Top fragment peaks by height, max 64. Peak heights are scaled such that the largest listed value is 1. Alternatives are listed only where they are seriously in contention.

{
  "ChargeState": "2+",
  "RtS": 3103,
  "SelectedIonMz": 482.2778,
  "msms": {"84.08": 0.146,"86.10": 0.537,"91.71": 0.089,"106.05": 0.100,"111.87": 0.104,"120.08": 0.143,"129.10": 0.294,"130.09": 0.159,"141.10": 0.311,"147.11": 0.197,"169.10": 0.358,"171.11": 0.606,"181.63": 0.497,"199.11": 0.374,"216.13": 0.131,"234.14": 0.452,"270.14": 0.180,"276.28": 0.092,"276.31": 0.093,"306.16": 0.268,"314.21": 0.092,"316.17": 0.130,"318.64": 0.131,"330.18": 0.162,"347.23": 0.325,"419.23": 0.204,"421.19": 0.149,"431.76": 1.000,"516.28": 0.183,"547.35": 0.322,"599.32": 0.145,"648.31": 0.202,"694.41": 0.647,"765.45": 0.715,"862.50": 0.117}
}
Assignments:
  431.76 y8(2+)
  765.45 y7
  694.41 y6
  171.11 a2
  86.10 imm. L/I
  234.14 y2
  199.11 b2
  169.10 internal-PA
  347.23 y3
  547.35 y5
  141.10 internal-PA-CO
  129.10 y1-H2O
  147.11 y1
  516.28 internal-PAFTV
  270.14 b3
  130.09 y1-NH3
  84.08 imm. K-NH3
  599.32 b6-H2O
  120.08 imm. F
  216.13 y2-H2O
  316.17 internal-PAF
  862.50 y8
  314.21 internal-TVI
Assignment: TPAFTVISK (very high)
Molecular formula: C45H74N10O13
Theoretical neutral mass: 962.5437 Da
Share of listed intensity explained: 78%

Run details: Material from Arabidopsis thaliana was analysed. The sample: genotype: DCS2 overexpression (YFP tag); treatment: immunoprecipitation bait DCS2 (YFP tag). The proteins underwent trypsin digestion. MS/MS on Orbitrap Fusion, fragmentation by HCD.